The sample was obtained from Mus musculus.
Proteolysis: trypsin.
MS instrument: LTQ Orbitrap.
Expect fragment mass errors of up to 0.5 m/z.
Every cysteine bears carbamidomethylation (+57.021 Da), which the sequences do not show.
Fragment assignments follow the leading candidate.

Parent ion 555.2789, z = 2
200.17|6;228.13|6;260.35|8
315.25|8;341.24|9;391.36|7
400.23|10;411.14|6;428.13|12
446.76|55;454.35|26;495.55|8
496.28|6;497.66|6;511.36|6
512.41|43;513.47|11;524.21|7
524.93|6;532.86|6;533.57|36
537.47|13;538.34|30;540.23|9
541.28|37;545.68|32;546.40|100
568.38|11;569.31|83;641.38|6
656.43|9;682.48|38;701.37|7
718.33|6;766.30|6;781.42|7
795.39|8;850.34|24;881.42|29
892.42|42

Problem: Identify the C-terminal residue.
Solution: Arginine [R].

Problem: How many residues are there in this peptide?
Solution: Peptide length = 9 residues.

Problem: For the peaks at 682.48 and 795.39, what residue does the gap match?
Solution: The separation is 112.91, consistent with leucine or isoleucine (L/I) at residue mass 113.08.

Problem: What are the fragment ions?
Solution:
m/z 341.24: y2 +CR(+6.02)
m/z 454.35: y3 +L
m/z 569.31: y4 +D
m/z 682.48: y5 +I
m/z 795.39: y6 +L
m/z 892.42: y7 +P
m/z 446.76: y7++
m/z 315.25: b3 +CGP
m/z 428.13: b4 +L
m/z 541.28: b5 +I
m/z 656.43: b6 +D
m/z 200.17: b2-H2O
m/z 400.23: a4
m/z 546.40: precursor-H2O++

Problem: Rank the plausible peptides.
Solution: CGPLIDLCR(+6.02)
Probability: 99%

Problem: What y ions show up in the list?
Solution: y2, y3, y4, y5, y6 and y7.

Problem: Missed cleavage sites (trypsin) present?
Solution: Missed cleavages: none.

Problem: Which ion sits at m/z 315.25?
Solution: m/z 315.25 = b3; the first 3 residues (CGP), charge 1+.